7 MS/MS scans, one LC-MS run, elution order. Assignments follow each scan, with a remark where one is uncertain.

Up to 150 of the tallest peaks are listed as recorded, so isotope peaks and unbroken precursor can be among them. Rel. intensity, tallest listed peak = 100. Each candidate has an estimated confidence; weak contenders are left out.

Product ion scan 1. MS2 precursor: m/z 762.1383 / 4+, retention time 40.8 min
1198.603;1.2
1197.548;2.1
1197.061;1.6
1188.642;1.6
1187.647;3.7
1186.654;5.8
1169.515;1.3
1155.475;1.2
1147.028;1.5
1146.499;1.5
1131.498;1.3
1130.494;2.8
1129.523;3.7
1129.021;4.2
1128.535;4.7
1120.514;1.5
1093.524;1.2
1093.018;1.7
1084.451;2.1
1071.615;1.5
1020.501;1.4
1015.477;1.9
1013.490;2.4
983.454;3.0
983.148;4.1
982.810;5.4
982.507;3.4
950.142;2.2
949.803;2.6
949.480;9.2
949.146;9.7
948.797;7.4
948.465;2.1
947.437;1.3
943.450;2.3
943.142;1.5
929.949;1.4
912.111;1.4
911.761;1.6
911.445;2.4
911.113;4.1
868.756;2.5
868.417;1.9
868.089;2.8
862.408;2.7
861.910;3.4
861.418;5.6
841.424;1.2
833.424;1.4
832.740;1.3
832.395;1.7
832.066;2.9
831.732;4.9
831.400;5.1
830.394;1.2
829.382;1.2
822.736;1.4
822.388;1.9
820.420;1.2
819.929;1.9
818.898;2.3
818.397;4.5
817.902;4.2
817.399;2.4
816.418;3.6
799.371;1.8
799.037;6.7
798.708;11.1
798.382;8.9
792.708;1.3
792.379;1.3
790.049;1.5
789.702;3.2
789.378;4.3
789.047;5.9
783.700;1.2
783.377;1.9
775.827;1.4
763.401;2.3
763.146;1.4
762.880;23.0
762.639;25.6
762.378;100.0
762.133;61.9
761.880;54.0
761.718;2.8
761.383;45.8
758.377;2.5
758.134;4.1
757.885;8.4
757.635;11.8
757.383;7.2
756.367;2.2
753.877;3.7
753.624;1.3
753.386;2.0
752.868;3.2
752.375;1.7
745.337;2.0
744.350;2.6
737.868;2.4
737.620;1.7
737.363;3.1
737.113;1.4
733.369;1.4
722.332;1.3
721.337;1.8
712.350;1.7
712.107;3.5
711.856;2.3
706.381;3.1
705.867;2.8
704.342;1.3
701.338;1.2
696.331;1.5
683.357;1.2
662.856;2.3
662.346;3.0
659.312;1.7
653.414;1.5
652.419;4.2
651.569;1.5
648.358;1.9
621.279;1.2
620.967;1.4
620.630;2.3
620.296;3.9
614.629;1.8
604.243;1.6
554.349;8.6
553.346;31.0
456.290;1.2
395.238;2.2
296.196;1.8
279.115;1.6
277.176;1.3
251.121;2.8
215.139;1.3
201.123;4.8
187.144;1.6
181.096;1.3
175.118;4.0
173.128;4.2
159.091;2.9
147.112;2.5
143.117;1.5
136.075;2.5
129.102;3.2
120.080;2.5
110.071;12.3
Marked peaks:
| m/z | ion |
|---|---|
| 175.118 | y1 +R |
| 456.290 | y4 +PAI |
| 553.346 | y5 +P |
| 277.176 | y5++ |
| 652.419 | y6 +V |
| 395.238 | y7++ +H |
| 817.902 | y14++ |
| 861.418 | y15++ +S |
| 929.949 | y16++ +H |
| 620.296 | y16+++ |
| 696.331 | y18+++ +ID |
| 868.089 | y22+++ |
| 911.113 | y23+++ +E |
| 948.797 | y24+++ +L |
| 711.856 | y24++++ |
| 982.507 | y25+++ +T |
| 201.123 | b2 +VT |
| 1071.615 | b9 |
| 1186.654 | b10 +D |
| 662.346 | b11++ +H |
| 705.867 | b12++ +S |
| 819.929 | b14++ +LD |
| 948.465 | b16++ +EQ |
| 1093.018 | b18++ +EC[Carbamidomethyl] |
| 1128.535 | b19++ +A |
| 1197.061 | b20++ +H |
| 798.382 | b20+++ |
| 831.400 | b21+++ +V |
| 296.196 | b3-H2O |
| 173.128 | a2 |
| 757.383 | precursor-H2O++++ |
| 757.635 | precursor-NH3++++ |
| 187.144 | internal TL-CO |
| 215.139 | internal TL |
| 110.071 | immonium H |
| 136.075 | immonium Y |
| 554.349 | y5 isotope |
| 620.630 | y16+++ isotope |
| 620.967 | y16+++ 2nd isotope |
| 712.107 | y24++++ isotope |
| 757.885 | precursor-NH3++++ isotope |
| 758.134 | precursor-NH3++++ 2nd isotope |
| 818.397 | y14++ isotope |
| 818.898 | y14++ 2nd isotope |
| 831.732 | b21+++ isotope |
| 832.066 | b21+++ 2nd isotope |
| 832.395 | b21+++ 3rd isotope |
| 868.417 | y22+++ isotope |
| 868.756 | y22+++ 2nd isotope |
| 911.445 | y23+++ isotope |
| 1093.524 | b18++ isotope |
| 1187.647 | b10 isotope |
| 1188.642 | b10 2nd isotope |
Peptide call: VTLEYRPVIDHSLDEQEC[Carbamidomethyl]AHVPPAIR at M+1
Match confidence: 99%
Alternative assignments: none close

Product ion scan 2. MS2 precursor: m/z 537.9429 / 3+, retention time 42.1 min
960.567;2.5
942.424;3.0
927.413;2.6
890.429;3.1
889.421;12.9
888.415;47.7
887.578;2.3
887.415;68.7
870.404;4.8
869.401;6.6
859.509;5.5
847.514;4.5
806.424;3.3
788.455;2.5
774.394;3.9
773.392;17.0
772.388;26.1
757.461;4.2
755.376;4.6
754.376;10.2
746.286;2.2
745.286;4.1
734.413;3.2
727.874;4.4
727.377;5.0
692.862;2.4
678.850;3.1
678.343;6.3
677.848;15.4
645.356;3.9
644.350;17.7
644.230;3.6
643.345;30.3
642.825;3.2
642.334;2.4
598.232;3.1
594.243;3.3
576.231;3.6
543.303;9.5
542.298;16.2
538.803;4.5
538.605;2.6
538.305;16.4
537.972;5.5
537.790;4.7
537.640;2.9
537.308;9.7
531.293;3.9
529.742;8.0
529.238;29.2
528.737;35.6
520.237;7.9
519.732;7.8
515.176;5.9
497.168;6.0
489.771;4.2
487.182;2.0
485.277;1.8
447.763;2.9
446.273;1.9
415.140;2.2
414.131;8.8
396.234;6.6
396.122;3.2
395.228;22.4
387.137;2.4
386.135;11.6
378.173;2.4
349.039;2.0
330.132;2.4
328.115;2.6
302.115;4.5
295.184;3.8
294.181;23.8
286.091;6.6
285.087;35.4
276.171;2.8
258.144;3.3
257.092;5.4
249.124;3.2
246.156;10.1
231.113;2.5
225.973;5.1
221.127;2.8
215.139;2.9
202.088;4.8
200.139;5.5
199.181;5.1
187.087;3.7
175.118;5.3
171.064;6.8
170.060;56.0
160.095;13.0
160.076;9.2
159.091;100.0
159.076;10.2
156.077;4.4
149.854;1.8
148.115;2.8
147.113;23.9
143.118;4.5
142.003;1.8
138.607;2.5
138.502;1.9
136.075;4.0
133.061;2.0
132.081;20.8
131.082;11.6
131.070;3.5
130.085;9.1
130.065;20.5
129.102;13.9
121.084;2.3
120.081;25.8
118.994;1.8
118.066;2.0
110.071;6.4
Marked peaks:
| m/z | ion |
|---|---|
| 175.118 | y1 +R |
| 246.156 | y2 +A |
| 531.293 | y5 +AVN[Deamidated] |
| 757.461 | y7 +LL |
| 447.763 | y8++ +H |
| 642.334 | y11++ +EEM |
| 677.848 | y12++ +A |
| 727.377 | y13++ +V |
| 159.076 | b2 +SA |
| 258.144 | b3 +V |
| 754.376 | y14-NH3++ |
| 131.082 | a2 |
| 110.071 | immonium H |
| 727.874 | y13++ isotope |
Peptide call: SAVAEEMHLLAVN[Deamidated]AR
Match confidence: 55%
Alternative assignments: none close

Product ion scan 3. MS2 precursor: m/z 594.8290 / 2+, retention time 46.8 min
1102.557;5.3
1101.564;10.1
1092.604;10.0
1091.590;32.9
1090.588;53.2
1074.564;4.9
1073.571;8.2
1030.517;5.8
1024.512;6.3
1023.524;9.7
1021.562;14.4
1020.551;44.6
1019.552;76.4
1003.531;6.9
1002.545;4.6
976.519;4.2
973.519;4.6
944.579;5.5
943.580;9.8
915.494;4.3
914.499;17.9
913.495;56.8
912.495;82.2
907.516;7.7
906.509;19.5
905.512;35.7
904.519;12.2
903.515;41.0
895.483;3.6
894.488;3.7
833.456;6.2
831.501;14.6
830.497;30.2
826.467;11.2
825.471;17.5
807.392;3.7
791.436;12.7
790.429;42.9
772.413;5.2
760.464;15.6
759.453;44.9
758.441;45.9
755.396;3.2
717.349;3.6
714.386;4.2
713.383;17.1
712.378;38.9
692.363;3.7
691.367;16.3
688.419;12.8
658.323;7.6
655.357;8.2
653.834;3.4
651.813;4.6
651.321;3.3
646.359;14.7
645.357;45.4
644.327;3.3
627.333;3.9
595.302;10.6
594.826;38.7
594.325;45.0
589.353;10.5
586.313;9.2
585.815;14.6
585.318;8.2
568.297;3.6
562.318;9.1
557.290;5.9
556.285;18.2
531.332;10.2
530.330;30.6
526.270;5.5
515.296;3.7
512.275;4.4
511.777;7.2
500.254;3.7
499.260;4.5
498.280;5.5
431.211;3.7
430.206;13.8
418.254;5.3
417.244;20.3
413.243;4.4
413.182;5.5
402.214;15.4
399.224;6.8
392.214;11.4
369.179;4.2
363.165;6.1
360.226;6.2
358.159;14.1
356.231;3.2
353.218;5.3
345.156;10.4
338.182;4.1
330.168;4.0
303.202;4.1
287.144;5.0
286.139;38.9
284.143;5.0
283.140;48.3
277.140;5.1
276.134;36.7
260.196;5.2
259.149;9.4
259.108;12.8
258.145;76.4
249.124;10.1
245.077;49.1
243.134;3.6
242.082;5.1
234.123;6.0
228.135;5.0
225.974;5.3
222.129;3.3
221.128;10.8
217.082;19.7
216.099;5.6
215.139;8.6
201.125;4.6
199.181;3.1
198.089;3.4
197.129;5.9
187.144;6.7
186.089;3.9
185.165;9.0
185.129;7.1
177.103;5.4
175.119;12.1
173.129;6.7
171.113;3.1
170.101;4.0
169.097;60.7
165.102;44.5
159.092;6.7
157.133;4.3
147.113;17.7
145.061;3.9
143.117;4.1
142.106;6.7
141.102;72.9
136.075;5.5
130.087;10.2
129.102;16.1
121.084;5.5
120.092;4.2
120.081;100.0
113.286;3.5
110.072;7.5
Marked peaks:
| m/z | ion |
|---|---|
| 147.113 | y1 +K |
| 260.196 | y2 +L |
| 589.353 | y5 +TVE |
| 688.419 | y6 +V |
| 759.453 | y7 +A |
| 830.497 | y8 +A |
| 943.580 | y9 +L |
| 245.077 | b2 +DE |
| 358.159 | b3 +L |
| 129.102 | y1-H2O |
| 130.087 | y1-NH3 |
| 1023.524 | b10-H2O |
| 217.082 | a2 |
| 330.168 | a3 |
| 585.318 | precursor-H2O++ |
| 585.815 | precursor-NH3++ |
| 594.325 | precursor++ |
| 586.313 | precursor-NH3++ isotope |
| 594.826 | precursor++ isotope |
| 831.501 | y8 isotope |
| 944.579 | y9 isotope |
Peptide call: DELAAVTVELK at M+1
Match confidence: 95%
Alternative assignments: none close
Probably mixed in: PANFLDLGGGVK/2 at m/z 594.32, with b2 169.097, b3 283.140, y3 303.202, y4 360.226, y5 417.244, b4 430.206, y6 530.330, y7 645.357, y8 758.441, y9 905.512, y10 1019.552, y11 1090.588

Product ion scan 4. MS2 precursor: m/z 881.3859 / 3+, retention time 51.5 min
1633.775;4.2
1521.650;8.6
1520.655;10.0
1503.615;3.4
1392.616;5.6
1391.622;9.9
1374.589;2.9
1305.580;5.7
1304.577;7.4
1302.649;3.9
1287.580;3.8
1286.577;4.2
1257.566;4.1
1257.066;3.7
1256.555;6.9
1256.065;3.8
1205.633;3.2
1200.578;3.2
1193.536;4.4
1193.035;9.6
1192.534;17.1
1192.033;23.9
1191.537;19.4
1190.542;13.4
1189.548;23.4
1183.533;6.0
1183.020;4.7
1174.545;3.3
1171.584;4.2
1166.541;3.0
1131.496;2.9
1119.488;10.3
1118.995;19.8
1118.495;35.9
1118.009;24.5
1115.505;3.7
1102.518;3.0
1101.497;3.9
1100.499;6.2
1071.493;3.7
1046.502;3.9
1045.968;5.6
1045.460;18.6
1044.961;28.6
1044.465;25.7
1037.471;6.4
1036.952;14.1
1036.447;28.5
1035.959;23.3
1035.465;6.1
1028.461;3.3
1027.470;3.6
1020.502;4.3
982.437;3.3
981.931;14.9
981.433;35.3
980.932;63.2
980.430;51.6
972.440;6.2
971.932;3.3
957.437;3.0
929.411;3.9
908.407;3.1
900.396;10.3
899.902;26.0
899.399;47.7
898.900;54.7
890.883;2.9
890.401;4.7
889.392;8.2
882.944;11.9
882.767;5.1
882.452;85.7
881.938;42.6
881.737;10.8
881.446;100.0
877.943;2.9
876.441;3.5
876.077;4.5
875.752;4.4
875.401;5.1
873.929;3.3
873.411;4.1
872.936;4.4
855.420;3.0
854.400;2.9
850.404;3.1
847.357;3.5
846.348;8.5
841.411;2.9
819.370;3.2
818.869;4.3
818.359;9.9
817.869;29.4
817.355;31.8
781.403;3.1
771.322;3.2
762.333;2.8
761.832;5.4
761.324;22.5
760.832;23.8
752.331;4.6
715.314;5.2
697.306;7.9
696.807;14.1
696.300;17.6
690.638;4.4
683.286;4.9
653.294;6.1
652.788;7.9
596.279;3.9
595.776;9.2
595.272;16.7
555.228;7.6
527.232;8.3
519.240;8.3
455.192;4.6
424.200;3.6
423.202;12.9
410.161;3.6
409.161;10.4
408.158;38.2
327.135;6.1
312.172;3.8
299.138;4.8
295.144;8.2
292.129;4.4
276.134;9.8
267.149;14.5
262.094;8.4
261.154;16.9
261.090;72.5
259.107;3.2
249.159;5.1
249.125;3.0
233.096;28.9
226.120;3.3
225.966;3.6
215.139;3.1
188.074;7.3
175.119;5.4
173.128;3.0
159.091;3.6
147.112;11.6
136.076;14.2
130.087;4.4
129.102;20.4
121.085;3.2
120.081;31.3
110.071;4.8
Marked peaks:
| m/z | ion |
|---|---|
| 147.112 | y1 +K |
| 261.154 | y2 +N |
| 519.240 | y4 +EE |
| 889.392 | y8 |
| 1189.548 | y11 +GSR |
| 595.272 | y11++ |
| 1304.577 | y12 +N[Deamidated] |
| 652.788 | y12++ |
| 1391.622 | y13 +S |
| 696.300 | y13++ |
| 1520.655 | y14 +E |
| 760.832 | y14++ |
| 817.355 | y15++ +I |
| 898.900 | y16++ +Y |
| 980.430 | y17++ +Y |
| 1044.465 | y18++ +Q |
| 1118.009 | y19++ +F |
| 1191.537 | y20++ +F |
| 1256.065 | y21++ +E |
| 261.090 | b2 +ME |
| 408.158 | b3 +F |
| 555.228 | b4 +F |
| 683.286 | b5 +Q |
| 846.348 | b6 +Y |
| 129.102 | y1-H2O |
| 130.087 | y1-NH3 |
| 1027.470 | y9-H2O |
| 1115.505 | y10-NH3 |
| 1286.577 | y12-H2O |
| 1374.589 | y13-NH3 |
| 1503.615 | y14-NH3 |
| 971.932 | y17-NH3++ |
| 1035.465 | y18-H2O++ |
| 1035.959 | y18-NH3++ |
| 1183.020 | y20-NH3++ |
| 233.096 | a2 |
| 527.232 | a4 |
| 818.359 | a6 |
| 267.149 | internal FF-CO |
| 276.134 | internal FQ |
| 292.129 | internal QY |
| 295.144 | internal FF |
| 299.138 | internal YY-CO |
| 327.135 | internal YY |
| 423.202 | internal FFQ |
| 455.192 | internal QYY |
| 120.081 | immonium F |
| 136.076 | immonium Y |
| 121.085 | immonium F isotope |
| 262.094 | b2 isotope |
| 409.161 | b3 isotope |
| 410.161 | b3 2nd isotope |
| 595.776 | y11++ isotope |
| 596.279 | y11++ 2nd isotope |
| 653.294 | y12++ isotope |
| 696.807 | y13++ isotope |
| 697.306 | y13++ 2nd isotope |
| 847.357 | b6 isotope |
| 890.401 | y8 isotope |
| 899.399 | y16++ isotope |
| 899.902 | y16++ 2nd isotope |
| 900.396 | y16++ 3rd isotope |
| 972.440 | y17-NH3++ isotope |
| 980.932 | y17++ isotope |
| 981.433 | y17++ 2nd isotope |
| 981.931 | y17++ 3rd isotope |
| 1044.961 | y18++ isotope |
| 1045.460 | y18++ 2nd isotope |
| 1045.968 | y18++ 3rd isotope |
| 1190.542 | y11 isotope |
| 1192.033 | y20++ isotope |
| 1192.534 | y20++ 2nd isotope |
| 1193.035 | y20++ 3rd isotope |
| 1287.580 | y12-H2O isotope |
| 1305.580 | y12 isotope |
| 1392.616 | y13 isotope |
| 1521.650 | y14 isotope |
Peptide call: MEFFQYYIESN[Deamidated]GSRPSADEENK
Match confidence: 99%
Alternative assignments: none close

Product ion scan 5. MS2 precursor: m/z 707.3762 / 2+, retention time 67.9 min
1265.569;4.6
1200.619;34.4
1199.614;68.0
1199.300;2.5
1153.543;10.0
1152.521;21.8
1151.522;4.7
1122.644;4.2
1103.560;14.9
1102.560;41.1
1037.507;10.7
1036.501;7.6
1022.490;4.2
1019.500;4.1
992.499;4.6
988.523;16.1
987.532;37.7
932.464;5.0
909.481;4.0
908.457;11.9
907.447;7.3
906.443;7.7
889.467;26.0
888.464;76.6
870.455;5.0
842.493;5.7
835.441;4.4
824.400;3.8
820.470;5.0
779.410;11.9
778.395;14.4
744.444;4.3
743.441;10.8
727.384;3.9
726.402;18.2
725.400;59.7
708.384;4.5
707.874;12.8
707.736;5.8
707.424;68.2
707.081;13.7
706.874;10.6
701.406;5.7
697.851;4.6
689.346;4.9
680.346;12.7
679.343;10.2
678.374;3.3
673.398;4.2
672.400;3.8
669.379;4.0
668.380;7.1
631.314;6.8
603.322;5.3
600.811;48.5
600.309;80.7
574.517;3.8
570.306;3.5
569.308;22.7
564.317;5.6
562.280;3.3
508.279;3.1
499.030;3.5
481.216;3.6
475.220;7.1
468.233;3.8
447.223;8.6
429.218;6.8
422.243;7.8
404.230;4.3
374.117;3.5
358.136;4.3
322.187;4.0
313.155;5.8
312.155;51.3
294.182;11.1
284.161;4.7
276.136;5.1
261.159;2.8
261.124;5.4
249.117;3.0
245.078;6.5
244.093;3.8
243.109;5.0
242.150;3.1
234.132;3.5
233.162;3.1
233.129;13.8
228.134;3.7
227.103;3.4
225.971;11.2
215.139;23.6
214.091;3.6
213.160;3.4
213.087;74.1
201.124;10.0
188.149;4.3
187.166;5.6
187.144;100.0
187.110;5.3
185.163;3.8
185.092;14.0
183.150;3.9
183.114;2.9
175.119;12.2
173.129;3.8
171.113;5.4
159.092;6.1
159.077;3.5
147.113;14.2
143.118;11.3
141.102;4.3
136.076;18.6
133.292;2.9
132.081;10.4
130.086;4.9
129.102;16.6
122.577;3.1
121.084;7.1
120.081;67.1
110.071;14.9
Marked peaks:
| m/z | ion |
|---|---|
| 147.113 | y1 +K |
| 294.182 | y2 +F |
| 422.243 | y3 +Q |
| 569.308 | y4 +F |
| 668.380 | y5 +V |
| 725.400 | y6 +G |
| 888.464 | y7 +Y |
| 987.532 | y8 +V |
| 1102.560 | y9 +D |
| 1199.614 | y10 +P |
| 600.309 | y10++ |
| 215.139 | b2 +TL |
| 689.346 | b6 |
| 992.499 | b9 +GVF |
| 129.102 | y1-H2O |
| 130.086 | y1-NH3 |
| 404.230 | y3-H2O |
| 508.279 | b5-H2O |
| 187.144 | a2 |
| 185.092 | internal PD-CO |
| 213.087 | internal PD |
| 276.136 | internal FQ |
| 312.155 | internal PDV |
| 475.220 | internal PDVY |
| 631.314 | internal PDVYGV |
| 120.081 | immonium F |
| 136.076 | immonium Y |
| 121.084 | immonium F isotope |
| 188.149 | a2 isotope |
| 214.091 | internal PD isotope |
| 570.306 | y4 isotope |
| 600.811 | y10++ isotope |
| 669.379 | y5 isotope |
| 726.402 | y6 isotope |
| 889.467 | y7 isotope |
| 1103.560 | y9 isotope |
| 1200.619 | y10 isotope |
Peptide call: TLPDVYGVFQFK
Match confidence: 99%
Alternative assignments: none close

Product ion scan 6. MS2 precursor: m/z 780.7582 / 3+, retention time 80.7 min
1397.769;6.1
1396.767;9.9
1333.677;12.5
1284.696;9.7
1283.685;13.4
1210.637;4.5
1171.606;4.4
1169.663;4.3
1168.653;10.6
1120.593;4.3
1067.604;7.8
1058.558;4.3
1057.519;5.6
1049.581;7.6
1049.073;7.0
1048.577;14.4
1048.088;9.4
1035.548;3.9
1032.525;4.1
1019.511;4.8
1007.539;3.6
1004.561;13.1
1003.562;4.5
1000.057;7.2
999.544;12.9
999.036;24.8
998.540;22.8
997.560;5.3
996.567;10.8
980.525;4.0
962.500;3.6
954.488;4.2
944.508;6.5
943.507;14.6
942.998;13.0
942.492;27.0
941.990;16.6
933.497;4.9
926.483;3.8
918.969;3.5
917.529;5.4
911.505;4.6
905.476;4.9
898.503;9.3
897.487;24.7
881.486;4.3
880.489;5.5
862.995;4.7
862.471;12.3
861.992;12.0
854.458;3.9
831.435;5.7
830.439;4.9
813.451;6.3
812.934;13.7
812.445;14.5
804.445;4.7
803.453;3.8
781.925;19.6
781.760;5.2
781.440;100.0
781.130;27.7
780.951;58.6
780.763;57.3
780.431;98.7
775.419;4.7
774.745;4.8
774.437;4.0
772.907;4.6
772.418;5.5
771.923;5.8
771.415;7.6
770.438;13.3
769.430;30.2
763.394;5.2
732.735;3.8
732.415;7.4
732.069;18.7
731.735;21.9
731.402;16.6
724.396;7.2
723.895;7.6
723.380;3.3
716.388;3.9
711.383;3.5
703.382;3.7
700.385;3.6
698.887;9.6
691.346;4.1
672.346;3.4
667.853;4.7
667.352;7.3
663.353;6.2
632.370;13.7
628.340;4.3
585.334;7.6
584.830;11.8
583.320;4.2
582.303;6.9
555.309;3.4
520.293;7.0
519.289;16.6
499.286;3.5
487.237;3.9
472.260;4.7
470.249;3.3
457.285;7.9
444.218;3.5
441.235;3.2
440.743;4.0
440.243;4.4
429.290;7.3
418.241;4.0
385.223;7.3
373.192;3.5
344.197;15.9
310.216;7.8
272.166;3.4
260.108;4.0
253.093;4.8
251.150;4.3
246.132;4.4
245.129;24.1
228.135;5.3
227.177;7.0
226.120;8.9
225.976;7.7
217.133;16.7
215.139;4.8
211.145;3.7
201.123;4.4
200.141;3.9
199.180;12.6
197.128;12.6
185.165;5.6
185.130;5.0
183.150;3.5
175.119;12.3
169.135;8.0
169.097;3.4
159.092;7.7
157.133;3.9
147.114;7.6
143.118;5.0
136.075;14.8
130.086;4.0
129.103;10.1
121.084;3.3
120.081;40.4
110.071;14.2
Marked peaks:
| m/z | ion |
|---|---|
| 175.119 | y1 +R |
| 418.241 | y4 +SGV |
| 519.289 | y5 +T |
| 632.370 | y6 +I |
| 769.430 | y7 +H |
| 385.223 | y7++ |
| 897.487 | y8 +Q |
| 996.567 | y9 +V |
| 1067.604 | y10 +A |
| 1168.653 | y11 +T |
| 584.830 | y11++ |
| 1283.685 | y12 +D |
| 1396.767 | y13 +L |
| 698.887 | y13++ |
| 812.445 | y15++ +NL |
| 861.992 | y16++ +V |
| 941.990 | y17++ +C[Carbamidomethyl] |
| 998.540 | y18++ +L |
| 1048.088 | y19++ +V |
| 731.402 | y20+++ +P |
| 245.129 | b2 +FP |
| 344.197 | b3 +V |
| 457.285 | b4 +L |
| 716.388 | b6 +C[Carbamidomethyl]V |
| 830.439 | b7 +N |
| 1171.606 | b10 +LLD |
| 854.458 | b15++ |
| 440.243 | y8-H2O++ |
| 803.453 | y15-H2O++ |
| 933.497 | y17-NH3++ |
| 926.483 | b8-NH3 |
| 217.133 | a2 |
| 429.290 | a4 |
| 774.437 | precursor-H2O+++ |
| 774.745 | precursor-NH3+++ |
| 780.431 | precursor+++ |
| 169.135 | internal PV-CO |
| 197.128 | internal PV |
| 199.180 | internal LL-CO |
| 200.141 | internal NL-CO |
| 215.139 | internal IT |
| 227.177 | internal LL |
| 228.135 | internal NL |
| 251.150 | internal HI |
| 260.108 | internal C[Carbamidomethyl]V |
| 310.216 | internal PVL |
| 373.192 | internal VLC[Carbamidomethyl] |
| 470.249 | internal PVLC[Carbamidomethyl] |
| 472.260 | internal VLC[Carbamidomethyl]V |
| 487.237 | internal LC[Carbamidomethyl]VN |
| 110.071 | immonium H |
| 120.081 | immonium F |
| 121.084 | immonium F isotope |
| 246.132 | b2 isotope |
| 440.743 | y8-H2O++ isotope |
| 520.293 | y5 isotope |
| 585.334 | y11++ isotope |
| 731.735 | y20+++ isotope |
| 732.069 | y20+++ 2nd isotope |
| 770.438 | y7 isotope |
| 780.763 | precursor+++ isotope |
| 831.435 | b7 isotope |
| 942.492 | y17++ isotope |
| 942.998 | y17++ 2nd isotope |
| 943.507 | y17++ 3rd isotope |
| 999.036 | y18++ isotope |
| 999.544 | y18++ 2nd isotope |
| 1169.663 | y11 isotope |
| 1284.696 | y12 isotope |
| 1397.769 | y13 isotope |
Peptide call: FPVLC[Carbamidomethyl]VNLLDTAVQHITSGVR at M+1
Match confidence: 99%
Alternative assignments: none close

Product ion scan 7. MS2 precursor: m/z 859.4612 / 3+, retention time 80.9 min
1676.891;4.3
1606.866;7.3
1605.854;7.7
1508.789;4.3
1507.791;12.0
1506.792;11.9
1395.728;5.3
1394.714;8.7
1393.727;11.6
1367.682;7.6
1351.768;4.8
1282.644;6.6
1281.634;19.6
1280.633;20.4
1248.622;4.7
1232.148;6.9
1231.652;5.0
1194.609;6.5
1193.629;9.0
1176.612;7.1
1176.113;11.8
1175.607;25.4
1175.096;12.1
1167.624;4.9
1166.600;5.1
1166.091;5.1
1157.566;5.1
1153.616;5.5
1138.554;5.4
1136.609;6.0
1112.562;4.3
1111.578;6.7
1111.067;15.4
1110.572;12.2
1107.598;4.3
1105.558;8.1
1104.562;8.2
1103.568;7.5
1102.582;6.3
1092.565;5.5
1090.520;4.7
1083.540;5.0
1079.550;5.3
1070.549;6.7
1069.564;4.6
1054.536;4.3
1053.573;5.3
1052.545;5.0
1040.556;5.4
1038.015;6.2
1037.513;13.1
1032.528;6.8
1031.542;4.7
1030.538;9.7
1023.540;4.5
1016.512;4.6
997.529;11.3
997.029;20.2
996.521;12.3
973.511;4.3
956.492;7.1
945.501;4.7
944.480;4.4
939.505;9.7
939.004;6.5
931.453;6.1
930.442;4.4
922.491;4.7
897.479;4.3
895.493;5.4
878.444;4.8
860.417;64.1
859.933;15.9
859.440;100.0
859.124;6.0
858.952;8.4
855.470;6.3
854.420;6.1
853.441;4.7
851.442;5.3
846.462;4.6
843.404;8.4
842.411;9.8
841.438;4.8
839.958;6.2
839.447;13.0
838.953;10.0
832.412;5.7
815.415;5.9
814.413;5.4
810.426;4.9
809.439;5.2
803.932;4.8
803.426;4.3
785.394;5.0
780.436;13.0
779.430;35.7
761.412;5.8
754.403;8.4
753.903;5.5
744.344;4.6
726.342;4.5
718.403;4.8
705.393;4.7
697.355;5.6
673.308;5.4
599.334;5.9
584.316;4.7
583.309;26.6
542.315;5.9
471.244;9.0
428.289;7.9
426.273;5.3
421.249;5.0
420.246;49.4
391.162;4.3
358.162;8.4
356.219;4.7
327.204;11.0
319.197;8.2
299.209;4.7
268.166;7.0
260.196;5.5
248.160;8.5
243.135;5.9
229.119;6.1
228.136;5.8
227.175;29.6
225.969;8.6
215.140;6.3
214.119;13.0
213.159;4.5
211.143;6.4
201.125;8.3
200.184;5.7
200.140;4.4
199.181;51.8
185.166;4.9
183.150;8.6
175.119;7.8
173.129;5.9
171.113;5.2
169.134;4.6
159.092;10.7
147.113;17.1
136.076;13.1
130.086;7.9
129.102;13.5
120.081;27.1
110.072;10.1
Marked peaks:
| m/z | ion |
|---|---|
| 147.113 | y1 +K |
| 260.196 | y2 +L |
| 428.289 | y4 +PA |
| 705.393 | y6 +YN |
| 1030.538 | y9 +SHT |
| 1280.633 | y11 +SY |
| 1393.727 | y12 +I |
| 697.355 | y12++ |
| 1506.792 | y13 +L |
| 753.903 | y13++ |
| 1605.854 | y14 +V |
| 803.426 | y14++ |
| 1676.891 | y15 +A |
| 838.953 | y15++ |
| 895.493 | y16++ +L |
| 939.004 | y17++ +S |
| 996.521 | y18++ +D |
| 1110.572 | y20++ +DL |
| 1175.096 | y21++ +E |
| 1231.652 | y22++ +L |
| 227.175 | b2 +IL |
| 356.219 | b3 +E |
| 471.244 | b4 +D |
| 1069.564 | b10 |
| 129.102 | y1-H2O |
| 130.086 | y1-NH3 |
| 1175.607 | y10-H2O |
| 1166.091 | y21-H2O++ |
| 199.181 | a2 |
| 853.441 | precursor-NH3+++ |
| 859.124 | precursor+++ |
| 358.162 | internal LED |
| 110.072 | immonium H |
| 136.076 | immonium Y |
| 200.184 | a2 isotope |
| 754.403 | y13++ isotope |
| 803.932 | y14++ isotope |
| 939.505 | y17++ isotope |
| 997.029 | y18++ isotope |
| 997.529 | y18++ 2nd isotope |
| 1031.542 | y9 isotope |
| 1111.067 | y20++ isotope |
| 1166.600 | y21-H2O++ isotope |
| 1176.612 | y10-H2O isotope |
| 1232.148 | y22++ isotope |
| 1281.634 | y11 isotope |
| 1282.644 | y11 2nd isotope |
| 1507.791 | y13 isotope |
| 1508.789 | y13 2nd isotope |
| 1606.866 | y14 isotope |
Peptide call: ILEDLDSLAVLISYSHTYNPALK at M+1
Match confidence: 99%
Alternative assignments: none close

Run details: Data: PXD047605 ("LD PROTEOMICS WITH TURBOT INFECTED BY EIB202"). The specimen is from Scophthalmus maximus. Turbot were injected intraperitoneally with PBS, live Edwardsiella piscicida EIB202, or inactivated EIB202 to test how immune stimulation changes the liver lipid droplet proteome. Liver lipid droplets were isolated 48 hours after injection and analysed by label-free quantitative proteomics. Recorded for this sample: material: liver lipid droplets; time: 48 hours post-injection; treatment: PBS injection (control). Enzyme: trypsin. Fragment spectra were generated by HCD and measured on Q Exactive HF.